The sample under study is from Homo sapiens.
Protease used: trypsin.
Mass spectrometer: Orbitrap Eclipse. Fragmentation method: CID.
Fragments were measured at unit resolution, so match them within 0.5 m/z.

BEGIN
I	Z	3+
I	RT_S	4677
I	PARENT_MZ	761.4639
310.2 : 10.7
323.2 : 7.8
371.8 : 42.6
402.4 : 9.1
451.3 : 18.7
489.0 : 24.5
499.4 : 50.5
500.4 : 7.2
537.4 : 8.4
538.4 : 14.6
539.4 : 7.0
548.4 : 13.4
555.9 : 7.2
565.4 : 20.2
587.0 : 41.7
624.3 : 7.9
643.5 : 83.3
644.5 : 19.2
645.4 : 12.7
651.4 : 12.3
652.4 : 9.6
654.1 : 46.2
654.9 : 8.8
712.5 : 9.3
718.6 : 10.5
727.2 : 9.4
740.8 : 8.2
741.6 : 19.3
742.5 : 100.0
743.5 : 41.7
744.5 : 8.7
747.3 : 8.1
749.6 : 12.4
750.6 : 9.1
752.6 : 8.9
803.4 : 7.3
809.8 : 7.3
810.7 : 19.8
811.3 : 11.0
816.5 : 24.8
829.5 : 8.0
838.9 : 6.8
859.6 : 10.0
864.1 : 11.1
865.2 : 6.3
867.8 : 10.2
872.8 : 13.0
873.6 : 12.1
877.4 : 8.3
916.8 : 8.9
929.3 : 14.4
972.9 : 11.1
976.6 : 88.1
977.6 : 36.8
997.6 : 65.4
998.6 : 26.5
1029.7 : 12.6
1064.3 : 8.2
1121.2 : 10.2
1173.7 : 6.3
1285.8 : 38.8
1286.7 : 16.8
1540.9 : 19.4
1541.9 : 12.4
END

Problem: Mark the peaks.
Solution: y1 +K(+304.21) at 451.3, y2 +P at 548.4, y3 +P at 645.4, y3(2+) at 323.2, y4 +P at 742.5, y4(2+) at 371.8, y5 +S at 829.5, y7 +PA at 997.6, y7(2+) at 499.4, y8(2+) +L at 555.9, y10(2+) +PV at 654.1, b6 at 877.4, b7 +V at 976.6, b7(2+) at 489.0, b8(2+) +P at 537.4, b9(2+) +V at 587.0, b10 +L at 1285.8, b10(2+) at 643.5, b13 +PAS at 1540.9, b16(2+) +PPP at 916.8, b12-18(2+) at 718.6, b14-18(2+) at 810.7, a3 at 624.3, y4 iso1 at 743.5, b7 iso1 at 977.6, y7 iso1 at 998.6, b10 iso1 at 1286.7, b13 iso1 at 1541.9

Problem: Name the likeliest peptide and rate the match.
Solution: (+304.21)-TVFPGAVPVLPASPPPK(+304.21) 99%

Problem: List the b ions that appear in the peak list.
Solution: b6, b7, b8, b9, b10, b13 and b16.

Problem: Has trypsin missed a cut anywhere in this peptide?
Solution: Count: 0.